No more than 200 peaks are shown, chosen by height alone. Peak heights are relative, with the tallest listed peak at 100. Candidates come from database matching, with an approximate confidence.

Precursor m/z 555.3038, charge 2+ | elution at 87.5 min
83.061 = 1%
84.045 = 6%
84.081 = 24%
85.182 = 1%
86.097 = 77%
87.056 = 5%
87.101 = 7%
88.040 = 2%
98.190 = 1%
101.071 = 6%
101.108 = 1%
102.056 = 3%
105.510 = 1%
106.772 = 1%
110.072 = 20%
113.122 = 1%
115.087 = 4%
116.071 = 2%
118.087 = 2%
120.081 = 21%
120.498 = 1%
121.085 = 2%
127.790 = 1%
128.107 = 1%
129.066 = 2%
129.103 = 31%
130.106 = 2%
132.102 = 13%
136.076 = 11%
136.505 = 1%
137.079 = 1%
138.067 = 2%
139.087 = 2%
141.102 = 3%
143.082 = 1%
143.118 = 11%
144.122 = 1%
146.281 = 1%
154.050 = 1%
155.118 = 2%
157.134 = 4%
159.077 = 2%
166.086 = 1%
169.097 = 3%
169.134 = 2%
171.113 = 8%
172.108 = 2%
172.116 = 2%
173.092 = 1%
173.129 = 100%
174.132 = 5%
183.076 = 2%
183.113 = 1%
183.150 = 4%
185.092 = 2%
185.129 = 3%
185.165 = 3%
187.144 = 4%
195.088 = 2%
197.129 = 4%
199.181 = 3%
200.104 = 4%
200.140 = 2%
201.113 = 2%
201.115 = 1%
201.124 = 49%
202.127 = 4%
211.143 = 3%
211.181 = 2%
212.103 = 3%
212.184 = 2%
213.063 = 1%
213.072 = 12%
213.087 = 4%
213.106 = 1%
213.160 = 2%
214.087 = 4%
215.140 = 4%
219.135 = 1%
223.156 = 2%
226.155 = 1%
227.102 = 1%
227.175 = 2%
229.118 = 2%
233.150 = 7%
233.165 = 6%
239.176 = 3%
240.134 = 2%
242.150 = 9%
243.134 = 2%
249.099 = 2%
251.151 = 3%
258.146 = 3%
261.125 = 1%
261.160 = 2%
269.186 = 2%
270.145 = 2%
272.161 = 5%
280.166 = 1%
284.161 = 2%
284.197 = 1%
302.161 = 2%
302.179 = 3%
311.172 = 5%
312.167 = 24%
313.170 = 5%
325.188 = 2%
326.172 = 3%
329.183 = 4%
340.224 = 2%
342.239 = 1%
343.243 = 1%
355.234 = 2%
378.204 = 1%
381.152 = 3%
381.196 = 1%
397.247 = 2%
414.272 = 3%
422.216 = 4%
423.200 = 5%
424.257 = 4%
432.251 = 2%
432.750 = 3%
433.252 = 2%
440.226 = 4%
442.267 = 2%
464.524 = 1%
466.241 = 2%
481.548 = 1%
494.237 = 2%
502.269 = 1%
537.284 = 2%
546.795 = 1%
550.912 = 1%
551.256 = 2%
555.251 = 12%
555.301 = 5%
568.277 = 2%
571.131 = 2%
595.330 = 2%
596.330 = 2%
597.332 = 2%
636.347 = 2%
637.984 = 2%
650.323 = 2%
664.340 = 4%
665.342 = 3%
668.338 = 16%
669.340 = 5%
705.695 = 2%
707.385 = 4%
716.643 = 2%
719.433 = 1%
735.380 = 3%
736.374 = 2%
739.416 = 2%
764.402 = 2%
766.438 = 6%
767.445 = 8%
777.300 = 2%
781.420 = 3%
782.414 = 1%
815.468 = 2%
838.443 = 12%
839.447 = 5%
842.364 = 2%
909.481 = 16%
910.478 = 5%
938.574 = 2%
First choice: SLAGLLDQHGV
Confidence: high, 99%
Elemental formula: C48H80N14O16 | Error: +4.8 ppm | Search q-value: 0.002 | Protein: Prostamide/prostaglandin F synthase (PRXL2B, Q8TBF2) | Protein positions: 56-66 | Precursor neutral mass: 1108.593 Da
Peak labels: y1 118.087, y3 312.167, y4 440.226, y6 668.338, y7 781.420, y8 838.443, y9 909.481, b2 201.124, b3 272.161, b4 329.183, b5 442.267, y4-H2O 422.216, y4-NH3 423.200, y6-H2O 650.323, y7-NH3 764.402, b2-H2O 183.113, b4-H2O 311.172, b5-H2O 424.257, a2 173.129, a5 414.272, prec++ 555.301, int(AG) 129.066, int(GL-CO) 143.118, int(LA-CO) 157.134, int(GL) 171.113, int(LA) 185.129, int(HG) 195.088, int(LL-CO) 199.181, int(LL) 227.175, int(LD) 229.118, int(LAG) 242.150, int(GLL) 284.197, int(LAGL) 355.234, int(DQH) 381.152, int(LDQH) 494.237, Imm-Q-NH3 84.045, Imm-L/I 86.097, Imm-D 88.040, Imm-Q 101.071, Imm-H 110.072, Imm-L/I isotope 87.101, int(GL-CO) isotope 144.122, int(GL) isotope 172.116, a2 isotope 174.132, b2 isotope 202.127, y3 isotope 313.170, y6 isotope 669.340, y8 isotope 839.447, y9 isotope 910.478

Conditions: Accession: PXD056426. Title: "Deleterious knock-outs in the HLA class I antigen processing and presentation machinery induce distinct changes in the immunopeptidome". The origin of the sample is Homo sapiens. Sample details: strain: HAP1; material: cultured cells; extract: HLA class I immunopeptides (W6/32 immunoprecipitation). Sample preparation did not include digestion with a protease. For these measurements the instrument was Q Exactive HF and fragmentation was done by HCD.